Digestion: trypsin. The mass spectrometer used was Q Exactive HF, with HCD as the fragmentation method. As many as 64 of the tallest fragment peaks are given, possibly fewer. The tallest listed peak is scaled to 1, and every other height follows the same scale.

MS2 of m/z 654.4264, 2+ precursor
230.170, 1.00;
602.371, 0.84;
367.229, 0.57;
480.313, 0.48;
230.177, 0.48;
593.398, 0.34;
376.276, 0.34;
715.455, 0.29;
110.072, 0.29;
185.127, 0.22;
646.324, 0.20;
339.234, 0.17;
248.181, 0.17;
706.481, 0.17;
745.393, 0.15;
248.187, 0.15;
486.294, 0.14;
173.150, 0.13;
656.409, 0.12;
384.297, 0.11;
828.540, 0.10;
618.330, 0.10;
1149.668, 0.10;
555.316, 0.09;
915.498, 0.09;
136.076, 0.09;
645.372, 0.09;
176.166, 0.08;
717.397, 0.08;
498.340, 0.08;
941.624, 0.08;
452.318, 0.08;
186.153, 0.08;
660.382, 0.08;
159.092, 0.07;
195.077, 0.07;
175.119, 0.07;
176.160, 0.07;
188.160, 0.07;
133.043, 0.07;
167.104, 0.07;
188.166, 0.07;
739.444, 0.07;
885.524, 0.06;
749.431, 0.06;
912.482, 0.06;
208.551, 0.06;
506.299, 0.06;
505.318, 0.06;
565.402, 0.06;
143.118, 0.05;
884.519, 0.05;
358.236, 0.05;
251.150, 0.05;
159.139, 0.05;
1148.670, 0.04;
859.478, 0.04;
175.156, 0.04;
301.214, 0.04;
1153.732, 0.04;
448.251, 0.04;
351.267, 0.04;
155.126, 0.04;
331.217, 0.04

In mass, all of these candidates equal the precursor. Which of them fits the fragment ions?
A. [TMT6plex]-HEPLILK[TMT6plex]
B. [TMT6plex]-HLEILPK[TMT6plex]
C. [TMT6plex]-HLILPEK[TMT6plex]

The answer is C. How many b and y ions does each candidate match? 3 for A, 5 for B and 10 for C.

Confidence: 99%
Fragment assignments: 110.072 imm H, 230.170 tag ion, 339.234 a1, 367.229 b1, 376.276 y1, 452.318 a2, 480.313 b2, 505.318 y2, 565.402 a3, 593.398 b3, 602.371 y3, 706.481 b4, 715.455 y4, 828.540 y5, 941.624 y6